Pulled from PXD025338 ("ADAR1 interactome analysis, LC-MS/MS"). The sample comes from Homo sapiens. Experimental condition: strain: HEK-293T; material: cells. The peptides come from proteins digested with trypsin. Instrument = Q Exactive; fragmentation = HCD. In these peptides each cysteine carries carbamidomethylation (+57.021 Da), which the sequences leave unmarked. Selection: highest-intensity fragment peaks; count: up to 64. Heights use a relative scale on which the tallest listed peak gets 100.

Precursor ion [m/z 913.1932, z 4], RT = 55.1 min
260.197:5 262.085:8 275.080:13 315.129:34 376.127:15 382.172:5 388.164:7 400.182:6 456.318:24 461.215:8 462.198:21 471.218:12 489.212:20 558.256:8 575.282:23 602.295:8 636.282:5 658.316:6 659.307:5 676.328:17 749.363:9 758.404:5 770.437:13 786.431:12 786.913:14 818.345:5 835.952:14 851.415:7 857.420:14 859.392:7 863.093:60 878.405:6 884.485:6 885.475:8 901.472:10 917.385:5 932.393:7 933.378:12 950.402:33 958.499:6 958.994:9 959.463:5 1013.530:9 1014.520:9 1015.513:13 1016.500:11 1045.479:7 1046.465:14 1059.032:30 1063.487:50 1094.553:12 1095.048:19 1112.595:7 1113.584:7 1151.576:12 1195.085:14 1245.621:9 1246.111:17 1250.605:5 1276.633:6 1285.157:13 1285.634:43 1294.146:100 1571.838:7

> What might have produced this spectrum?
NAEFLTCNIPTSNASNNMVTTEKVENGQEPVIK
Reliability: 0.99

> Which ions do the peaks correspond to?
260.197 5 y2
262.085 8 int(TC)
275.080 13 int(CN)
315.129 34 b3
376.127 15 int(TCN)
382.172 5 ?
388.164 7 int(CNI)
400.182 6 int(PTSN)
456.318 24 y4
461.215 8 ?
462.198 21 b4
471.218 12 int(PTSNA)
489.212 20 int(LTCN)
558.256 8 b5-17
575.282 23 b5
602.295 8 ?
636.282 5 ?
658.316 6 b6-18
659.307 5 b6-17
676.328 17 b6
749.363 9 ?
758.404 5 ?
770.437 13 y7
786.431 12 ?
786.913 14 ?
818.345 5 b7-18
835.952 14 y15^2+
851.415 7 ?
857.420 14 ?
859.392 7 ?
863.093 60 y24^3+
878.405 6 ?
884.485 6 y8
885.475 8 ?
901.472 10 y16^2+
917.385 5 ?
932.393 7 b8-18
933.378 12 b8-17
950.402 33 b8
958.499 6 y17^2+
958.994 9 y17^2+ 13C
959.463 5 ?
1013.530 9 y9
1014.520 9 ?
1015.513 13 y18^2+
1016.500 11 ?
1045.479 7 b9-18
1046.465 14 b9-17
1059.032 30 y19^2+
1063.487 50 b9
1094.553 12 y20^2+
1095.048 19 y20^2+ 13C
1112.595 7 y10
1113.584 7 ?
1151.576 12 y21^2+
1195.085 14 y22^2+
1245.621 9 y23^2+
1246.111 17 ?
1250.605 5 ?
1276.633 6 ?
1285.157 13 ?
1285.634 43 y24-17^2+
1294.146 100 y24^2+
1571.838 7 y14

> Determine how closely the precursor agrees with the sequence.
The calculated value is m/z 913.1923, and the resulting error is +1.0 ppm.

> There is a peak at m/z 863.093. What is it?
The signal at m/z 863.093 corresponds to y24^3+, namely the last 24 residues (PTSNASNNMVTTEKVENGQEPVIK), charge 3+.

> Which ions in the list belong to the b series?
b3, b4, b5, b6, b8 and b9.

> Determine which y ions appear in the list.
y2, y4, y7, y8, y9, y10, y14, y15, y16, y17, y18, y19, y20, y21, y22, y23 and y24.